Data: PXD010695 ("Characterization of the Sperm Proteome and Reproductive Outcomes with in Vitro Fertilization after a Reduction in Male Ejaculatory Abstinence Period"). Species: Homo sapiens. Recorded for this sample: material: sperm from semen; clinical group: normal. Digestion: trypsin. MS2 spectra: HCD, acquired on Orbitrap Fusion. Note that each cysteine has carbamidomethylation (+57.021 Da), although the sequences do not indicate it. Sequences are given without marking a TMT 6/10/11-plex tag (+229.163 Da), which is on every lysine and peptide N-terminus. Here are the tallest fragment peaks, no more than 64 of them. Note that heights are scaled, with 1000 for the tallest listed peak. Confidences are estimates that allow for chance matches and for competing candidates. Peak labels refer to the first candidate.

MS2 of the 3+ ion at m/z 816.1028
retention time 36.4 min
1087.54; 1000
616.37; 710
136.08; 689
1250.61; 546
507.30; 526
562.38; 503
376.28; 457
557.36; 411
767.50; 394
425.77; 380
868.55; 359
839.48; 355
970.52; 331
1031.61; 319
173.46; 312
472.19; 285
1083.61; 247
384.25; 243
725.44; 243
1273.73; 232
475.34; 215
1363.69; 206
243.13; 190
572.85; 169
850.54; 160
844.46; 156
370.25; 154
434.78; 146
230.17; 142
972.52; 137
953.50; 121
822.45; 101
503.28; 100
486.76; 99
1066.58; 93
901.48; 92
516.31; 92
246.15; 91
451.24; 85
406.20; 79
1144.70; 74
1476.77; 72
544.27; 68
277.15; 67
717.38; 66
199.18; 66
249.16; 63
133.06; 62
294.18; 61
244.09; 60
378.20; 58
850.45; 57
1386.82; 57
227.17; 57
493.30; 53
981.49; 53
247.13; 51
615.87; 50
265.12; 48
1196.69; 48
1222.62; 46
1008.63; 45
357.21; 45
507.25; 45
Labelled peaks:
mz,ion
376.28,y1
475.34,y2
562.38,y3
725.44,y4
839.48,y5
970.52,y6
1083.61,y7
1196.69,y8
503.28,b2
616.37,b3
844.46,b5
901.48,b6
972.52,b7
1087.54,b8
1250.61,b9
1363.69,b10
1476.77,b11
822.45,y5-NH3
953.50,y6-NH3
1066.58,y7-NH3
1222.62,a9
199.18,int(II-CO)
227.17,int(II)
244.09,int(GAD)
249.16,int(YI-CO)
277.15,int(YI)
472.19,int(PMGAD)
136.08,immonium Y
230.17,intact tag
Potential peptides:
  SWLPMGADYIIMNYSVK 0.99
Modifications: only the fixed ones; Formula: C108[13C]8H178N22[15N]2O29S2; Calculated monoisotopic mass: 2445.2842 Da; Intensity explained: 57%; Protein match: START domain-containing protein 10 (STARD10, Q9Y365); Species: Homo sapiens; Stretches of unproven order: S1-W2, P4-M5